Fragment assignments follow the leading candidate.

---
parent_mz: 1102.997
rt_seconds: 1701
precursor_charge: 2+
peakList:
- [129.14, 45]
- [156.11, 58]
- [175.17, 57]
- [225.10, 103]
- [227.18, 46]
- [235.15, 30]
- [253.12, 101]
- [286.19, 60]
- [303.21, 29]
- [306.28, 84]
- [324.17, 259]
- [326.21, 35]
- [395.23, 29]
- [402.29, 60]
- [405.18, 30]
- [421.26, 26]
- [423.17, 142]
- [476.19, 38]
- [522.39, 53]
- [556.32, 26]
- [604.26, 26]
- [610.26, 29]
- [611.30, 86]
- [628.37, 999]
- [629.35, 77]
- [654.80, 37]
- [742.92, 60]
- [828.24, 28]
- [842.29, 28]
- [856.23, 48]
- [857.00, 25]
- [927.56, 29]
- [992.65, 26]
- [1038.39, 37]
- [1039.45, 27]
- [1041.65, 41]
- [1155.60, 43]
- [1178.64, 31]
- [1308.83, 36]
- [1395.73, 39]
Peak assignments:
ion	m/z
y(1) +R	175.17
y(2) +Q	303.21
y(3) +V	402.29
y(5) +PE	628.37
y(8) +AID	927.56
y(9) +N	1041.65
y(10) +H	1178.64
y(12) +GC(cam)	1395.73
b(2) +N(deam)H	253.12
b(3) +A	324.17
b(4) +V	423.17
b(5) +V	522.39
y(2)-NH3	286.19
y(5)-NH3	611.30
b(2)-H2O	235.15
b(3)-H2O	306.28
b(4)-H2O	405.18
a(2)	225.10
a(4)	395.23
y(5) isotope	629.35
Ranking:
1) N(deam)HAVVC(cam)QGC(cam)HNAIDPEVQR	99%
Modified residues: deamidation on N1, carbamidomethylation on C6 and carbamidomethylation on C9; Calculated mass: 2203.9851 Da; Protein: Testin (TES, Q9UGI8); Residues: 356-374; Taxon: Homo sapiens; Order not fixed by the main ion series: N1-H2, C6-Q7, G8-C9, A12-D14, P15-E16

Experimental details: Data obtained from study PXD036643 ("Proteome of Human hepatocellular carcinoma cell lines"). Organism(s): Homo sapiens. Proteomic profiling of nine commonly used hepatocellular carcinoma cell lines, with each cell line's digest fractionated by high-pH reversed-phase chromatography into six fractions and analysed by data-dependent LC-MS/MS. The aim is a proteome overview of the cell lines and a spectral library for DIA quantification. The runs here are the six fractions of one replicate of the HCCLM3 cell line. Experimental condition: run type: fraction series; strain: HCCLM3; material: cultured cells; health: hepatocellular carcinoma; medium: DMEM with 10% fetal bovine serum; extract: whole-cell lysate tryptic peptides, high-pH reversed-phase fractionated; fraction: 3. Protease for the digest: trypsin. Instrument and fragmentation method: Q Exactive HF, HCD. MS2 resolution: low (0.5 m/z tolerance).